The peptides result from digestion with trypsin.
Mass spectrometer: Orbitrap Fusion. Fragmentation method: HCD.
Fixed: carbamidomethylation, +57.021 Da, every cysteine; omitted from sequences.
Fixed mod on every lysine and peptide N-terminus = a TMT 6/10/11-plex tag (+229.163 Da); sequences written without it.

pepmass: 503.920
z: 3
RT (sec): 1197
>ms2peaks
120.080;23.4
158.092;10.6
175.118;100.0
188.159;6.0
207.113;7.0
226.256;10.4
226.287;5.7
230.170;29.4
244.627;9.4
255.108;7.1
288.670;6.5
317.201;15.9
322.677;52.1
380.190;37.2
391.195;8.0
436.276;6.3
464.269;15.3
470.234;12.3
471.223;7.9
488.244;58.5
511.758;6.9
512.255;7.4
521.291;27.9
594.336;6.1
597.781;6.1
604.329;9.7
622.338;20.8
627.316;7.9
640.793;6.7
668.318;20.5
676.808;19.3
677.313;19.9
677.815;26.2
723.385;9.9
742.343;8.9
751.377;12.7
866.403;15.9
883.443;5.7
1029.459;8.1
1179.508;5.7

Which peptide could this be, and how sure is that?
SFGTEDRPTDR
Match confidence: 99%
Runners-up: nothing close

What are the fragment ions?
- imm F, 120.08
- y1-NH3, 158.09
- y1, 175.12
- whole tag, 230.17
- y4^2, 244.63
- b1, 317.20
- y5^2, 322.68
- y6^2, 380.19
- y3, 391.20
- a2, 436.28
- b2, 464.27
- y4-H2O, 470.23
- y4-NH3, 471.22
- y4, 488.24
- b7^2, 511.76
- b7^2 M+1, 512.26
- b3, 521.29
- b4-H2O, 604.33
- b4, 622.34
- y5-NH3, 627.32
- b10^2, 668.32
- a5, 723.39
- y6-NH3, 742.34
- b5, 751.38
- b6, 866.40
- y9-NH3, 1029.46

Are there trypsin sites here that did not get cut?
No, none.

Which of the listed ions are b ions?
b1, b2, b3, b4, b5, b6, b7 and b10.